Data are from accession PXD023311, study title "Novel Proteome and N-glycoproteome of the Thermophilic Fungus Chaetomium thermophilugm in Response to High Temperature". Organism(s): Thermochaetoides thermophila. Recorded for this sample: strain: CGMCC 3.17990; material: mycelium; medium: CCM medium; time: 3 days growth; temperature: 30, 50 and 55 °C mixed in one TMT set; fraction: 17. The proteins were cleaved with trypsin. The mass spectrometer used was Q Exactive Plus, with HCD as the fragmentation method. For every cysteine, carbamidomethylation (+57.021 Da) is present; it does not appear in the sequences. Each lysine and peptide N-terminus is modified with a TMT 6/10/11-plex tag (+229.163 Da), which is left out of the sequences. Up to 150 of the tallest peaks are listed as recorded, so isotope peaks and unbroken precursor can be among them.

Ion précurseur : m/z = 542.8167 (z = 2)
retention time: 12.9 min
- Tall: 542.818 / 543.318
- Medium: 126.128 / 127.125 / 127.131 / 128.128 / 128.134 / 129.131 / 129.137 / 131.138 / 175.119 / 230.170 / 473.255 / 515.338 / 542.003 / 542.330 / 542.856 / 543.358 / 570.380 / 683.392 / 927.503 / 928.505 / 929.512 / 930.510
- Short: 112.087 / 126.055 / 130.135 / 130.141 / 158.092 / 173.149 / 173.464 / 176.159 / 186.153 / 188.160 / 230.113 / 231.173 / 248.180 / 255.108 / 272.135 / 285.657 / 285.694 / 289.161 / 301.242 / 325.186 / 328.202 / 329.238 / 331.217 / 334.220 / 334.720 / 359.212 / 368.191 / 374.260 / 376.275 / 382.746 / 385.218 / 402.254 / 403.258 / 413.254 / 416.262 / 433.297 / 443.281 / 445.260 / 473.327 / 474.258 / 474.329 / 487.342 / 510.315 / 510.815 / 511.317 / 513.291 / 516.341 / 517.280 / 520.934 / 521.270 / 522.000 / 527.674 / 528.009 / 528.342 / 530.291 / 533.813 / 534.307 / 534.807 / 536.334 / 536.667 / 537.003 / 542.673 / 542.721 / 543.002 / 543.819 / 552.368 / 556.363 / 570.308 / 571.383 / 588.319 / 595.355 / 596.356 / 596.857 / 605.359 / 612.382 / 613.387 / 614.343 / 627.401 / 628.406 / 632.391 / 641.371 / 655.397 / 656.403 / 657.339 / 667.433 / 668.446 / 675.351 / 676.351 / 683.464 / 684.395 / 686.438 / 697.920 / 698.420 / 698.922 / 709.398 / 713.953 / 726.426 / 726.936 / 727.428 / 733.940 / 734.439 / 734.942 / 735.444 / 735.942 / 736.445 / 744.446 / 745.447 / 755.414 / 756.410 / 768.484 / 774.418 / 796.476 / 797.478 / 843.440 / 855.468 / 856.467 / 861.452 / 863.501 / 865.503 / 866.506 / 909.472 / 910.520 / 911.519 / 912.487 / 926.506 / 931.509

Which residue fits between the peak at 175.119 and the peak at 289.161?
Taking the difference yields 114.042, in agreement with asparagine (N), residue mass 114.043.

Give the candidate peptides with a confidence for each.
ENPIINR, confident, 99%

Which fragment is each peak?
175.119 [y1]; 289.161 [y2]; 612.382 [y5]; 726.426 [y6]; 359.212 [b1]; 473.255 [b2]; 570.308 [b3]; 683.392 [b4]; 796.476 [b5]; 910.520 [b6]; 158.092 [y1-NH3]; 272.135 [y2-NH3]; 385.218 [y3-NH3]; 595.355 [y5-NH3]; 709.398 [y6-NH3]; 331.217 [a1]; 445.260 [a2]; 655.397 [a4]; 768.484 [a5]; 533.813 [precursor-H2O 2+]; 534.307 [precursor-NH3 2+]; 542.818 [precursor 2+]; 325.186 [int(NPI)]; 112.087 [imm R-NH3]; 230.170 [cleaved tag]; 126.128 [reporter ion]; 127.125 [reporter ion]; 127.131 [reporter ion]; 128.128 [reporter ion]; 128.134 [reporter ion]; 129.131 [reporter ion]; 129.137 [reporter ion]; 130.135 [reporter ion]; 130.141 [reporter ion]; 131.138 [reporter ion]; 231.173 [cleaved tag iso1]; 474.258 [b2 iso1]; 534.807 [precursor-NH3 2+ iso1]; 543.318 [precursor 2+ iso1]; 543.819 [precursor 2+ iso2]; 613.387 [y5 iso1]; 656.403 [a4 iso1]; 684.395 [b4 iso1]; 727.428 [y6 iso1]; 797.478 [b5 iso1]; 911.519 [b6 iso1]

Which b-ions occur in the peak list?
b1, b2, b3, b4, b5 and b6.

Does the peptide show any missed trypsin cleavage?
No site was missed.

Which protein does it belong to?
NFACT RNA-binding domain-containing protein (CTHT_0002520, G0RZC9, Chaetomium thermophilum), residues 111 to 117.

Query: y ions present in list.
y1, y2, y5 and y6.